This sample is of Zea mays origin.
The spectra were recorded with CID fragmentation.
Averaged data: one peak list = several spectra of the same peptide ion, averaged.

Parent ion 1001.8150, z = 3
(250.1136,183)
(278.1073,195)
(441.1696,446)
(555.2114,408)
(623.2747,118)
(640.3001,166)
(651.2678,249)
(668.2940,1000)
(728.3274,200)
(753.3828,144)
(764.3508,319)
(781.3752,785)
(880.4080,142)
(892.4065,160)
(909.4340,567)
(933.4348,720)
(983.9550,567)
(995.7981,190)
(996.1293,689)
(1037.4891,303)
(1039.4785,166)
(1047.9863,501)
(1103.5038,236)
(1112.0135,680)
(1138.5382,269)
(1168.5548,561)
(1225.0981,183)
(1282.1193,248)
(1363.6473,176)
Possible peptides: {"NYYNLLQQTPDVVHQFYSEASTMVR": "high"}
Modifications: none; Chemical formula: C134H199N35O42S; Calculated mass: 3002.4233 Da; Share of listed intensity explained: 99%; Stretches of unproven order: N1-Y2, P10-V13, H14-Y17, S18-R25
What each peak is: {"880.4080": "y8", "728.3274": "y12^2", "933.4348": "y16^2", "983.9550": "y17^2", "1047.9863": "y18^2", "1112.0135": "y19^2", "1168.5548": "y20^2", "1225.0981": "y21^2", "1282.1193": "y22^2", "1363.6473": "y23^2", "278.1073": "b2", "441.1696": "b3", "555.2114": "b4", "668.2940": "b5", "781.3752": "b6", "909.4340": "b7", "1037.4891": "b8", "1138.5382": "b9", "1039.4785": "y18-17^2", "1103.5038": "y19-17^2", "651.2678": "b5-17", "764.3508": "b6-17", "892.4065": "b7-17", "250.1136": "a2", "640.3001": "a5", "753.3828": "a6", "995.7981": "p-18^3", "996.1293": "p-17^3"}